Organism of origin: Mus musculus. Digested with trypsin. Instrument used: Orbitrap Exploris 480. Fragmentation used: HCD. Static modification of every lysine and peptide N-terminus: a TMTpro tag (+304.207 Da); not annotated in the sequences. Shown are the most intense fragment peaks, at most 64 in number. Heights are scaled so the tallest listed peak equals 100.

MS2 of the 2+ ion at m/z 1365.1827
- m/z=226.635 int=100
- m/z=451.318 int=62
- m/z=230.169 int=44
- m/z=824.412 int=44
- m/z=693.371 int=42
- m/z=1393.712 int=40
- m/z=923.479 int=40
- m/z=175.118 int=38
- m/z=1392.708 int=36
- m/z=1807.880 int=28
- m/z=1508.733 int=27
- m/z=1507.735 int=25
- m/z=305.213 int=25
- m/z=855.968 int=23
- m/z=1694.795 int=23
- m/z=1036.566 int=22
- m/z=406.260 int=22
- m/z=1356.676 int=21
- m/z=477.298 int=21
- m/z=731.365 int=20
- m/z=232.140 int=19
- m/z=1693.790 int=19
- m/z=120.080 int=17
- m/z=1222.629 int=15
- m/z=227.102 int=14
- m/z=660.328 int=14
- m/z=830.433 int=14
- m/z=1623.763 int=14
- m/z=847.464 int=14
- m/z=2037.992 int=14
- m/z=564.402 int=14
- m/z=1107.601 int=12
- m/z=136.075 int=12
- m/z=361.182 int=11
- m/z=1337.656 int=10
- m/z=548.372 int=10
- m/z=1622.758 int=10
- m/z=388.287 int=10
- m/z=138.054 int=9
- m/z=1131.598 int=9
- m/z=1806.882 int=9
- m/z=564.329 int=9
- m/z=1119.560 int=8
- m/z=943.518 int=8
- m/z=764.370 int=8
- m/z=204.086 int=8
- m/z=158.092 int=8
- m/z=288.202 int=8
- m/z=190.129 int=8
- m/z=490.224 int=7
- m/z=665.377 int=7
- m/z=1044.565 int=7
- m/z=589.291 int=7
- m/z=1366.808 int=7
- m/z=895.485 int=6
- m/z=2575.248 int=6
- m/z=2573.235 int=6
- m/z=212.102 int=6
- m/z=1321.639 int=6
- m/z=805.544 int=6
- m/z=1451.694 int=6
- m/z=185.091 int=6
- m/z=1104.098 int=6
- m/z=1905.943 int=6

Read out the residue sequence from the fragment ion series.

With m/z 1365.1827 and charge 2+, the precursor has a neutral mass of 2728.351 Da.

y series, read from the C-terminus, starting from water plus a proton (19.018):
y1 175.118: +156.100 = R
y2 232.140: +57.022 = G
y3 361.182: +129.042 = E
y4 490.224: +129.042 = E
y5 589.291: +99.067 = V
y6 660.328: +71.037 = A
y7 731.365: +71.037 = A
y8 830.433: +99.068 = V
y9 943.518: +113.085 = L/I
y10 1044.565: +101.047 = T
y11 1131.598: +87.033 = S
y13 1392.708: +261.110 = a gap consistent with F + N
y14 1507.735: +115.027 = D
y15 1622.758: +115.023 = D
y16 1693.790: +71.032 = A
y17 1806.882: +113.092 = L/I
y18 1905.943: +99.061 = V
Between the last y ion and the whole peptide (MH+): 823.42 = an unresolved gap

b series | from N-terminus | start H+ (1.007):
b1 406.260: +405.253 = T with the terminal +304.21
b2 477.298: +71.038 = A
b3 564.329: +87.031 = S
b4 693.371: +129.042 = E
b5 824.412: +131.041 = M
b6 923.479: +99.067 = V
b7 1036.566: +113.087 = L/I
b8 1107.601: +71.035 = A
b9 1222.629: +115.028 = D
b10 1337.656: +115.027 = D
b11 1451.694: +114.038 = N

Joining the ladders at b 1451.694 and y 1131.598: 147.07 = F

The peptide comes out as TASEMVLADDNFSTIVAAVEEGR, calculated mass 2728.355 Da. Telling L from I takes more than these masses.

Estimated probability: 0.99
Peaks accounted for:
y_1: 175.118
y_2: 232.140
y_3: 361.182
y_4: 490.224
y_5: 589.291
y_6: 660.328
y_7: 731.365
y_8: 830.433
y_9: 943.518
y_10: 1044.565
y_11: 1131.598
y_13: 1392.708
y_14: 1507.735
y_15: 1622.758
y_16: 1693.790
y_17: 1806.882
y_18: 1905.943
b_1: 406.260
b_2: 477.298
b_3: 564.329
b_4: 693.371
b_5: 824.412
b_6: 923.479
b_7: 1036.566
b_8: 1107.601
b_9: 1222.629
b_10: 1337.656
b_11: 1451.694
y_1-17: 158.092
a_4: 665.377
a_6: 895.485
precursor-17^2: 1356.676
immonium F: 120.080
tag ion: 305.213
y_13+i: 1393.712
y_14+i: 1508.733
y_15+i: 1623.763
y_16+i: 1694.795